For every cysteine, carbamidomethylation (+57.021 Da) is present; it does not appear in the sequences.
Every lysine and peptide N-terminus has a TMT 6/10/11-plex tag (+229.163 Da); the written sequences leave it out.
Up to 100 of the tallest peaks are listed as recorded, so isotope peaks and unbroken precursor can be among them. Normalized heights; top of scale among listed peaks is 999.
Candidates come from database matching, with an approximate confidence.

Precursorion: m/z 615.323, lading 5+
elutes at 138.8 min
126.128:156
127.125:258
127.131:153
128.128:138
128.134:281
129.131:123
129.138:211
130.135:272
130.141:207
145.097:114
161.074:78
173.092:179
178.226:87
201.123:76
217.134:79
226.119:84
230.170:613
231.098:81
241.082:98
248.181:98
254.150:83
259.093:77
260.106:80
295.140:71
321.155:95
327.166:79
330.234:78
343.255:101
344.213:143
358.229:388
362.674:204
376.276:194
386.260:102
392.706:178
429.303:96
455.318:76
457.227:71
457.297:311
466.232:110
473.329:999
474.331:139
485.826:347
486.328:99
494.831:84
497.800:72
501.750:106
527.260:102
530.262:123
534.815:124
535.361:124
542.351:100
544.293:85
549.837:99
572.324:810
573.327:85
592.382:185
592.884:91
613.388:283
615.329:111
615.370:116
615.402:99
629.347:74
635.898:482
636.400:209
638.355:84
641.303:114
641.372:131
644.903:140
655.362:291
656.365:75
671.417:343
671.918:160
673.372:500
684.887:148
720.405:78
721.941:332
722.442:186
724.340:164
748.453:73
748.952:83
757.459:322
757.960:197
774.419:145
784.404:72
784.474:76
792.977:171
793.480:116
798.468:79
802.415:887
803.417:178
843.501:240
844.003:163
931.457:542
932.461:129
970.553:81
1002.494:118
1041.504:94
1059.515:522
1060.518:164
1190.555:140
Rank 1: QVDTEEAGMVTAATASNVKAS(+79.97)PK [0.99]
Bond coverage: 15 of 22
Species: Mus musculus
Residues the ladder does not order: V10-T14, N17-V18, K19-S21
Peak labels: 126.128 (reporter); 127.125 (reporter); 127.131 (reporter); 128.128 (reporter); 128.134 (reporter); 129.131 (reporter); 129.138 (reporter); 130.135 (reporter); 130.141 (reporter); 145.097 (internal TA-CO); 173.092 (internal TA); 201.123 (internal VT); 230.170 (intact tag); 231.098 (internal TE); 241.082 (internal EE-H2O); 259.093 (internal EE); 260.106 (internal AGM); 330.234 (a1); 358.229 (b1); 376.276 (y1); 429.303 (a2); 455.318 (y2-H2O); 457.297 (b2); 473.329 (y2); 474.331 (y2+i); 485.826 (y5-H3PO4^2); 486.328 (y5-H3PO4^2+i); 534.815 (y5^2); 535.361 (y6-H3PO4^2); 542.351 (y3-H3PO4); 572.324 (b3); 573.327 (b3+i); 592.382 (y7-H3PO4^2); 592.884 (y7-H3PO4^2+i); 613.388 (y4-H3PO4); 635.898 (y8-H3PO4^2); 636.400 (y8-H3PO4^2+i); 641.372 (y7^2); 655.362 (b4-H2O); 656.365 (b4-H2O+i); 671.417 (y9-H3PO4^2); 671.918 (y9-H3PO4^2+i); 673.372 (b4); 684.887 (y8^2); 720.405 (y9^2); 721.941 (y10-H3PO4^2); 722.442 (y10-H3PO4^2+i); 757.459 (y11-H3PO4^2); 757.960 (y11-H3PO4^2+i); 774.419 (a5); 784.404 (b5-H2O); 792.977 (y12-H3PO4^2); 793.480 (y12-H3PO4^2+i); 802.415 (b5); 803.417 (b5+i); 843.501 (y13-H3PO4^2); 844.003 (y13-H3PO4^2+i); 931.457 (b6); 932.461 (b6+i); 1002.494 (b7); 1041.504 (b8-H2O); 1059.515 (b8); 1060.518 (b8+i); 1190.555 (b9)

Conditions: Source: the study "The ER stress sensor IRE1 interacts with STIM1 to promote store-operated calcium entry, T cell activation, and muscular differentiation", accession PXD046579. Source organism: Mus musculus. Experimental condition: strain: mouse embryonic fibroblasts; material: cells; medium: 25 mM glucose medium; extract: Fe-NTA phosphopeptide enrichment; mixed genotypes: IRE1 knockout and IRE1 knockout with IRE1-HA re-expression. Proteins were proteolysed with trypsin. Which instrument and fragmentation? Orbitrap Fusion Lumos and HCD.